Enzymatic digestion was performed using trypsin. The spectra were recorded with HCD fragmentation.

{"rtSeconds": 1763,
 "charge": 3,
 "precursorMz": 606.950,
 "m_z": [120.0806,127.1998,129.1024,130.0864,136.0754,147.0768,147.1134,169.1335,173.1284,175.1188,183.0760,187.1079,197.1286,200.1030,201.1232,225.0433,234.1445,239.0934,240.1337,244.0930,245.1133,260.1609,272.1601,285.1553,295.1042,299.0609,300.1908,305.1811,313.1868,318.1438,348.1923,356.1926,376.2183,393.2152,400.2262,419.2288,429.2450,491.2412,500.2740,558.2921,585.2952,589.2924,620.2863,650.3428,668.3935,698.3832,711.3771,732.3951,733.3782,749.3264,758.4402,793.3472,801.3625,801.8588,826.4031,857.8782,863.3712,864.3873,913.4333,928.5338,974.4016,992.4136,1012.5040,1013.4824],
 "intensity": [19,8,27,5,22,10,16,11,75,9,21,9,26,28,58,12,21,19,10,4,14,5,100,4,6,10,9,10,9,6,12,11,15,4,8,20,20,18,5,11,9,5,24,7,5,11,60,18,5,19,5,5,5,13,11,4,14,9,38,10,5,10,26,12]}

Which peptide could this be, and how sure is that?
AQQKELEENEEDAASK
Conf.: 99%
Also possible: none

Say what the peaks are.
129.1024 = y1-H2O, 130.0864 = y1-NH3, 147.1134 = y1, 183.0760 = b2-NH3, 200.1030 = b2, 234.1445 = y2, 305.1811 = y3, 376.2183 = y4, 491.2412 = y5, 585.2952 = b5, 620.2863 = y6, 698.3832 = b6, 749.3264 = y7, 793.3472 = b14++, 801.3625 = y14-H2O++, 801.8588 = y14-NH3++, 863.3712 = y8, 974.4016 = y9-H2O, 992.4136 = y9

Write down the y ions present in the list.
y1, y2, y3, y4, y5, y6, y7, y8 and y9.

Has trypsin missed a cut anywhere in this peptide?
missed=1; after K4.

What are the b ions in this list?
b2, b5, b6 and b14.

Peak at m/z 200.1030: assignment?
The identity of the m/z 200.1030 peak is b2: the first 2 residues (AQ), charge 1+.